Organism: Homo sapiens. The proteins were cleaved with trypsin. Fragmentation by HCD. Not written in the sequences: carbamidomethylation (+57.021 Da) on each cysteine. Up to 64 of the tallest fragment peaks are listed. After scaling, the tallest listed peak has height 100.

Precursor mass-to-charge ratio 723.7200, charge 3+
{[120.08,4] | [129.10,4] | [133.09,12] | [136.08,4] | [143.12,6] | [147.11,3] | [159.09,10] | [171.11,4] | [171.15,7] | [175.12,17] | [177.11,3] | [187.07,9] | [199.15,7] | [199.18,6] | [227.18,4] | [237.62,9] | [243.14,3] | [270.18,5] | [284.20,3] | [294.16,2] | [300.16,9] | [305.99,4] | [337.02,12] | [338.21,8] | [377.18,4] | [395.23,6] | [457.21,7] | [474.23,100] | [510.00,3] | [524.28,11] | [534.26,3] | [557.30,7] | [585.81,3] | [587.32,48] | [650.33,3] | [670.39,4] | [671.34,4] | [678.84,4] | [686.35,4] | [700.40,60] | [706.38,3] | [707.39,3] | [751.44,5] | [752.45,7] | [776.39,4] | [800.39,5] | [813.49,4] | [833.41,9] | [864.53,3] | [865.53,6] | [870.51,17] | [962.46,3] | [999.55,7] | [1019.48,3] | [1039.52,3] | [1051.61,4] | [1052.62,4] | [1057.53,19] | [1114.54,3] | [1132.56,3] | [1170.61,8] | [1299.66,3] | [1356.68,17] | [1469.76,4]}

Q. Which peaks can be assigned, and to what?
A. 120.08 -> imm F | 143.12 -> int LG-CO | 171.11 -> int LG | 175.12 -> y1 | 187.07 -> int GE | 199.18 -> int LL-CO | 227.18 -> int LL | 237.62 -> y4^2 | 243.14 -> int EL | 284.20 -> int LLG | 294.16 -> y5^2 | 300.16 -> int LGE | 338.21 -> b3 | 377.18 -> y3 | 395.23 -> b4 | 457.21 -> y4-NH3 | 474.23 -> y4 | 524.28 -> b5 | 534.26 -> int EFEK | 585.81 -> b10^2 | 587.32 -> y5 | 650.33 -> b11^2 | 671.34 -> b6 | 678.84 -> b12^2 | 700.40 -> y6 | 800.39 -> b7 | 813.49 -> y7 | 870.51 -> y8 | 999.55 -> y9 | 1039.52 -> b9-H2O | 1057.53 -> b9 | 1170.61 -> b10 | 1299.66 -> b11 | 1356.68 -> b12 | 1469.76 -> b13

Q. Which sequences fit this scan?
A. (-17.03)-QLLGEFEKELEGILLPSDR
ID confidence: 0.90

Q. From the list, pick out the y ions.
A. y1, y3, y4, y5, y6, y7, y8 and y9.

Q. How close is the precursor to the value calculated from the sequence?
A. The theoretical m/z is 723.7194, which gives an error of +0.8 ppm.